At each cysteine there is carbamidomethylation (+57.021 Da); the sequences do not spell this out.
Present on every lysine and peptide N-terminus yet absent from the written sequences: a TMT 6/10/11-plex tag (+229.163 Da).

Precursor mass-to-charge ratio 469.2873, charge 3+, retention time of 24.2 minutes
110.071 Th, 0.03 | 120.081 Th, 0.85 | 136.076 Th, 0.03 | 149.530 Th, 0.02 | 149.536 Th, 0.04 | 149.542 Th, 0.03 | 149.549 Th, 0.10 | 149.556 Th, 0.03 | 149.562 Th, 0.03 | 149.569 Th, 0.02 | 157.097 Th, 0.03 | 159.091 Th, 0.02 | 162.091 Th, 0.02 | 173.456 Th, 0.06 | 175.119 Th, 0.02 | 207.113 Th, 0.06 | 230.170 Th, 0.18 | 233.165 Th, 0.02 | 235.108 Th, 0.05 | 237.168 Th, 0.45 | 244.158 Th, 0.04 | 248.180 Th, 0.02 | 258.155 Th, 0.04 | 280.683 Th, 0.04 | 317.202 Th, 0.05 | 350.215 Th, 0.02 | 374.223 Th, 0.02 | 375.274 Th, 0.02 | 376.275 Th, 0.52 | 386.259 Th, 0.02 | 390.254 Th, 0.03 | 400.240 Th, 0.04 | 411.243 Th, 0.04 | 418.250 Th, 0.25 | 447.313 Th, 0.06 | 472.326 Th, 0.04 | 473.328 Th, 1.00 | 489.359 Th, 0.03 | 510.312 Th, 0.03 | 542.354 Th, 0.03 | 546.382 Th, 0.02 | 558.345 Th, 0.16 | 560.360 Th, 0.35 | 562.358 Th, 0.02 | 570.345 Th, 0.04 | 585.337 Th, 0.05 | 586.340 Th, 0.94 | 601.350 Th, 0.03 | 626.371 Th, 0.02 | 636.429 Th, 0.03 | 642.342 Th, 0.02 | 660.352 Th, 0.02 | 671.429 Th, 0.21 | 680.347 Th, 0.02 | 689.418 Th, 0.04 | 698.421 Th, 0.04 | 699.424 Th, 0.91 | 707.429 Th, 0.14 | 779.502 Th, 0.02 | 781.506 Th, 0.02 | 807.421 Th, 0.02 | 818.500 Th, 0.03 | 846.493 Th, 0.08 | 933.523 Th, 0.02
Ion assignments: [(473.328, "y2"), (586.340, "b4"), (699.424, "b5"), (120.081, "immonium F"), (376.275, "y1"), (237.168, "y2^2"), (560.360, "y3"), (418.250, "b2"), (671.429, "a5"), (230.170, "whole tag"), (558.345, "a4"), (707.429, "y4"), (846.493, "b6"), (207.113, "internal FS-CO"), (235.108, "internal FS"), (317.202, "b1"), (400.240, "b2-H2O"), (280.683, "y3^2"), (689.418, "y4-H2O"), (390.254, "a2"), (542.354, "y3-H2O"), (818.500, "a6"), (933.523, "b7")]
Proposed peptide: STPALFSPK (99%)
Modifications: only the fixed ones | Molecular formula: C60[13C]8H110N12[15N]2O17 | Precursor mass error: +1.3 ppm | Share of listed intensity explained: 84% | Protein match: Apoptosis facilitator Bcl-2-like protein 14 (BCL2L14, Q9BZR8) | Residues: 38-46 | Species: Homo sapiens | Order not fixed by the main ion series: P3-A4

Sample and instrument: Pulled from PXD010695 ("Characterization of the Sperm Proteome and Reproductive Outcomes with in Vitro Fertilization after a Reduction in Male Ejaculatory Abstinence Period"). The sample is from Homo sapiens. Sample conditions: material: sperm from semen; clinical group: normal. The proteins underwent trypsin digestion. The spectra come from Orbitrap Fusion, and fragmentation was by HCD.